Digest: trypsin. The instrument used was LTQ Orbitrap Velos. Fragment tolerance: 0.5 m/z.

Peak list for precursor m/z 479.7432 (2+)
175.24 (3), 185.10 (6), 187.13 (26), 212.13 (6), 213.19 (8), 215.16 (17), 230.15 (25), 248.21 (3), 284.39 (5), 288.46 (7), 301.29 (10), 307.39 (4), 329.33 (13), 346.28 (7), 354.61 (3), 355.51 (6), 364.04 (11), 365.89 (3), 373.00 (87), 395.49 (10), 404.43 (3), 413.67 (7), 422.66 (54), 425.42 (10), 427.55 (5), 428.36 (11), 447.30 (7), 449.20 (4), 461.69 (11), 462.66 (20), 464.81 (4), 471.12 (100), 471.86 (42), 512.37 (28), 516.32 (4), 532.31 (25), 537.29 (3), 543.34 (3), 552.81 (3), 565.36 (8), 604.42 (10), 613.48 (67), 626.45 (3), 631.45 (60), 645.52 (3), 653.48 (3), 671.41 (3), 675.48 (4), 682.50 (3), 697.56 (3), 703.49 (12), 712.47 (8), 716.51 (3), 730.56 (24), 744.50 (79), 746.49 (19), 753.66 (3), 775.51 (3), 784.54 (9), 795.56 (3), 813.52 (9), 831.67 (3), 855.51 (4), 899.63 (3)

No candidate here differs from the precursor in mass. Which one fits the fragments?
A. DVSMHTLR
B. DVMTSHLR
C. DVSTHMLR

The answer is DVMTSHLR, option B. Count of matched b and y ions: 9 for A, 14 for B and 9 for C.

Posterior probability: 99%
Labelled peaks:
ion	m/z
y1	175.24
y3	425.42
y4	512.37
y5	613.48
y5++	307.39
y6	744.50
y6++	373.00
y7++	422.66
b2	215.16
b3	346.28
b4	447.30
b6	671.41
b7	784.54
y6-H2O++	364.04
b5-H2O	516.32
a2	187.13
parent-H2O++	471.12